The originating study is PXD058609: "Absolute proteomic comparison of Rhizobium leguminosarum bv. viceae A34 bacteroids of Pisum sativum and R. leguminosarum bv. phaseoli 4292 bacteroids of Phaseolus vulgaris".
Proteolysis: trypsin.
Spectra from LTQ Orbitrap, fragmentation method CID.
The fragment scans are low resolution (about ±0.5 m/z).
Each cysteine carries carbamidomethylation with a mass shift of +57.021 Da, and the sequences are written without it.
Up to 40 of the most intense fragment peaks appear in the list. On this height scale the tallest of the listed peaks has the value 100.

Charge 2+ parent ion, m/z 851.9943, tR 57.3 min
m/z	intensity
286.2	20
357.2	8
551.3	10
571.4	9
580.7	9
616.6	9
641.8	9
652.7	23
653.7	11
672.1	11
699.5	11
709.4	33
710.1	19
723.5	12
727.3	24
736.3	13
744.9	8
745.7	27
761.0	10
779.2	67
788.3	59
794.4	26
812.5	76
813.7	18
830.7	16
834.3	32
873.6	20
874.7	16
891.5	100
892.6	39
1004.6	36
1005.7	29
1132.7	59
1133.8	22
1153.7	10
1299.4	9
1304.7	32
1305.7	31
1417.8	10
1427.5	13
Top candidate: TIAIGDKLPAATFKEK
P(correct): 99%
Modifications: none; Elemental formula: C78H131N19O23; Mass error: +4.4 ppm; Intensity explained: 65%; Precursor neutral mass: 1701.974 Da; Stretches of unproven order: T1-I2, G5-D6, A11-T12, F13-E15
Annotation: 286.2 = b3+ | 551.3 = y4+ | 571.4 = b6+ | 699.5 = b7+ | 709.4 = y13++ | 723.5 = y6+ | 744.9 = y14++ | 779.2 = b15++ | 794.4 = y7+ | 812.5 = b8+ | 873.6 = y8-H2O+ | 891.5 = y8+ | 892.6 = y8+ M+1 | 1004.6 = y9+ | 1005.7 = y9+ M+1 | 1132.7 = y10+ | 1133.8 = y10+ M+1 | 1304.7 = y12+ | 1305.7 = y12+ M+1 | 1417.8 = y13+